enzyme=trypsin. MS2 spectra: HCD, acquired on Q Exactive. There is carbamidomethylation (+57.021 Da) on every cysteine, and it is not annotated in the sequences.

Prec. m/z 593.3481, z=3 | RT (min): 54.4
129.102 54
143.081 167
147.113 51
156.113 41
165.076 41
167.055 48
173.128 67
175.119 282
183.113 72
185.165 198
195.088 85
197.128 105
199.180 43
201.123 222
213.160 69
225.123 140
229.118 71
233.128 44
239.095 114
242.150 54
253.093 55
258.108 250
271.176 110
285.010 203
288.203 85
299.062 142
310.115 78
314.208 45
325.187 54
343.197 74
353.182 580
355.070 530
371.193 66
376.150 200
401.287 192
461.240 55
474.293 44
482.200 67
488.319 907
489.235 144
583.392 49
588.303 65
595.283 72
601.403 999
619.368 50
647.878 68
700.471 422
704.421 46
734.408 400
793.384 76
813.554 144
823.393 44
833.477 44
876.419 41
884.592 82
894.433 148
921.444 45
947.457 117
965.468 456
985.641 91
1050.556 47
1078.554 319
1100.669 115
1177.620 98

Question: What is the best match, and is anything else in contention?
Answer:
  AADIIGHDTALVISLLR | 99%

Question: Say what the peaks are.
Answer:
- 143.08: b2
- 173.13: int(IS-28)
- 175.12: y1
- 183.11: int(IS-18)
- 185.17: int(LV-28)
- 195.09: int(GH)
- 201.12: int(IS)
- 213.16: int(LV)
- 229.12: int(DI)
- 253.09: int(HD)
- 258.11: b3
- 271.18: y2-17
- 288.20: y2
- 310.12: int(GHD)
- 314.21: int(ISL)
- 343.20: a4
- 353.18: b4-18
- 371.19: b4
- 401.29: y3
- 488.32: y4
- 583.39: y5-18
- 601.40: y5
- 619.37: y11^2
- 647.88: y12^2
- 700.47: y6
- 704.42: y13^2
- 793.38: b8
- 813.55: y7
- 876.42: b9-18
- 884.59: y8
- 894.43: b9
- 947.46: b10-18
- 965.47: b10
- 985.64: y9
- 1050.56: a11
- 1078.55: b11
- 1100.67: y10
- 1177.62: b12

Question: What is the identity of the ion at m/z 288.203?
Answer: The peak at m/z 288.203 is y2: the last 2 residues (LR), charge 1+.

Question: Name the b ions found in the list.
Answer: b2, b3, b4, b8, b9, b10, b11 and b12.